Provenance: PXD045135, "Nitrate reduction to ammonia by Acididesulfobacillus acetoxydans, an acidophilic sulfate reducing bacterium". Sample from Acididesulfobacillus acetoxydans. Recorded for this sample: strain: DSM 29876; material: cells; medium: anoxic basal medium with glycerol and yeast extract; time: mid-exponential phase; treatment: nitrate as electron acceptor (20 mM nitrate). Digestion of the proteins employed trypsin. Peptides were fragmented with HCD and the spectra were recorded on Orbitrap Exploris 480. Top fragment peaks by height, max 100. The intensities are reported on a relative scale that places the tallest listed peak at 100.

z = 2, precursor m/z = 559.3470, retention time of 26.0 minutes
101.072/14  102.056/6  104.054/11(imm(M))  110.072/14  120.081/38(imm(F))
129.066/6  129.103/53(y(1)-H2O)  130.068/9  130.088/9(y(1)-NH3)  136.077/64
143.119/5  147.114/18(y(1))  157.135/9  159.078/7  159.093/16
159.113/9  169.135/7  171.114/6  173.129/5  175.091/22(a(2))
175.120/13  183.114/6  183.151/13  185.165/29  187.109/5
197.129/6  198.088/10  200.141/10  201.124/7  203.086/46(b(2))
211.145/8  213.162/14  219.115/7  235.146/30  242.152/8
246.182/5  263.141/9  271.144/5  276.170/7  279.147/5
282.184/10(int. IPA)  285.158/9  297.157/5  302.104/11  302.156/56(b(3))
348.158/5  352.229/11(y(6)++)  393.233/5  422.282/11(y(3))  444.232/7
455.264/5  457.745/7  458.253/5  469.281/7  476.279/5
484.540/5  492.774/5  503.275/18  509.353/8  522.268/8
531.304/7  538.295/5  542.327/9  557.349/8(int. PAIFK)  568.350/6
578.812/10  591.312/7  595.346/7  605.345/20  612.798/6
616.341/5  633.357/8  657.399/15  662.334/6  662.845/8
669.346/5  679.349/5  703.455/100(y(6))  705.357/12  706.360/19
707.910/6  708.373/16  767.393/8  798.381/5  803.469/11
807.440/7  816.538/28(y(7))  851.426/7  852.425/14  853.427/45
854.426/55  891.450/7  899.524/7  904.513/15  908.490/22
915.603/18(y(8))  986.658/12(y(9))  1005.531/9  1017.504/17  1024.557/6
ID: MAVIPAIFKK
Confidence in the match: 99%
Also possible: none close
Modifications: none | Chemical formula: C54H92N12O11S | Precursor mass error: +5.8 ppm | Matched intensity: 33% | Cleavages seen: 6 of 9 | Organism: Acididesulfobacillus acetoxydans | Residues whose order the peaks leave open: P5-I7, F8-K9